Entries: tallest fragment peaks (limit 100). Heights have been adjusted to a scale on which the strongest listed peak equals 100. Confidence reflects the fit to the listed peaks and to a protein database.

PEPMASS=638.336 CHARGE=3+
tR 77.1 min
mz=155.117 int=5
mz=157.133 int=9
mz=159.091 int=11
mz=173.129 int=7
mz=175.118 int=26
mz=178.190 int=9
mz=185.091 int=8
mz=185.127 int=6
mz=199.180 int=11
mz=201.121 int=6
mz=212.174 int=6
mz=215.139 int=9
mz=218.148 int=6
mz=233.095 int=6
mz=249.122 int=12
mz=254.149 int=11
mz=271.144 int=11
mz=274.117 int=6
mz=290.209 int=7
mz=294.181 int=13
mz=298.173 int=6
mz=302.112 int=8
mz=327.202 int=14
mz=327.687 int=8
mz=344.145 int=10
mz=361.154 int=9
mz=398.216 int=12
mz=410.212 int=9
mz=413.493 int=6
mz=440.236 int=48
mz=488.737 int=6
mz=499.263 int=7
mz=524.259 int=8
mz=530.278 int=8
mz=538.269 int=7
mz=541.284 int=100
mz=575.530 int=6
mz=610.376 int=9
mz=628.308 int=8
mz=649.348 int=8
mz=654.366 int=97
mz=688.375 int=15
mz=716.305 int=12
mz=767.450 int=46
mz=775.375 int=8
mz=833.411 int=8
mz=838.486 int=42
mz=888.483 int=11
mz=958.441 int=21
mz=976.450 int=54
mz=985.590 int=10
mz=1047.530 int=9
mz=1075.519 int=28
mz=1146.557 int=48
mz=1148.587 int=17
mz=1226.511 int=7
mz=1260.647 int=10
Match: IFHTEFGSGVAILTGAHR
Match confidence: 0.99
Other contenders: none close
Modified residues: none; Elemental formula: C87H133N25O24; Protein: Vacuolar protein sorting-associated protein 16 homolog (VPS16, Q9H269); Measured neutral mass: 1911.986 Da; Order taken from the database: I1-H3, G7-G9, G15-H17
Ions assigned:
  175.12 y1
  440.24 y4
  541.28 y5
  271.14 y5^2
  654.37 y6
  327.69 y6^2
  767.45 y7
  838.49 y8
  398.22 b3
  499.26 b4
  628.31 b5
  775.38 b6
  976.45 b9
  1075.52 b10
  1146.56 b11
  524.26 y5-17
  958.44 b9-18
  1047.53 a10
  157.13 internal AI-28
  185.13 internal AI
  215.14 internal LT

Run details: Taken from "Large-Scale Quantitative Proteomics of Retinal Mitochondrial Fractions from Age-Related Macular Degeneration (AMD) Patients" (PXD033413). Sampled organism(s): Homo sapiens. Experimental condition: material: retinal pigment epithelium, organelle-enriched fraction; clinical group: early AMD (Minnesota Grading System stage 2). Protease: trypsin. MS used: Orbitrap Fusion Lumos.